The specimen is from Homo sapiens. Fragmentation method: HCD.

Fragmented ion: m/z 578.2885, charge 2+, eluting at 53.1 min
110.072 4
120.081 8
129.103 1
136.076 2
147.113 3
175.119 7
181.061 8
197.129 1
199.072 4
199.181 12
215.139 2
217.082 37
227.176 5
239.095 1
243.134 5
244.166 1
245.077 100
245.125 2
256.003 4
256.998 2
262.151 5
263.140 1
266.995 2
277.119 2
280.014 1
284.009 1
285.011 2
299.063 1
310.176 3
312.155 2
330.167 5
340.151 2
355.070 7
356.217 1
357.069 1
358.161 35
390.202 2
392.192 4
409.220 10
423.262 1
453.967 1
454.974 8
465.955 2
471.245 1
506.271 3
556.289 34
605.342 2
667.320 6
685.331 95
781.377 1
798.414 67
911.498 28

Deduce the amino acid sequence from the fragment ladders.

The precursor at m/z 578.2885 with charge 2+ has a neutral mass of 1154.562 Da.

y ions in order from the C-terminus, measured from water plus a proton (19.018):
y1 175.119: +156.101 = R
y2 262.151: +87.032 = S
y3 409.220: +147.069 = F
y4 556.289: +147.069 = F
y5 685.331: +129.042 = E
y6 798.414: +113.083 = L/I
y7 911.498: +113.084 = L/I
What is left from the last y ion to MH+: 244.07 = a gap (could be D + E, or M(+15.99) + P, in either order)

The b-ion series, read from the N-terminus, with a start of 1.007 (one proton):
b2 245.077: +244.070 = a gap (could be D + E, or M(+15.99) + P, in either order)
b3 358.161: +113.084 = L/I
b4 471.245: +113.084 = L/I

These singly charged ions give only part of the sequence: <gap 244.070>LLEFFSR. Each L may be isoleucine.

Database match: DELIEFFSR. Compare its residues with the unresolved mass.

244.070 = DE (calculated 244.070)
Whole peptide: calculated 1154.561 Da, measured 1154.562.

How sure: 99%
Assigned peaks: y1+ +R at 175.119 | y2+ +S at 262.151 | y3+ +F at 409.220 | y4+ +F at 556.289 | y5+ +E at 685.331 | y6+ +I at 798.414 | y7+ +L at 911.498 | b2+ +DE at 245.077 | b3+ +L at 358.161 | b4+ +I at 471.245 | y2-NH3+ at 245.125 | y3-NH3+ at 392.192 | y5-H2O+ at 667.320 | b3-H2O+ at 340.151 | a2+ at 217.082 | a3+ at 330.167 | int LI-CO at 199.181 | int EL-CO at 215.139 | int LI at 227.176 | int EL at 243.134 | int EF at 277.119 | int ELI at 356.217 | int IEF at 390.202 | immonium F at 120.081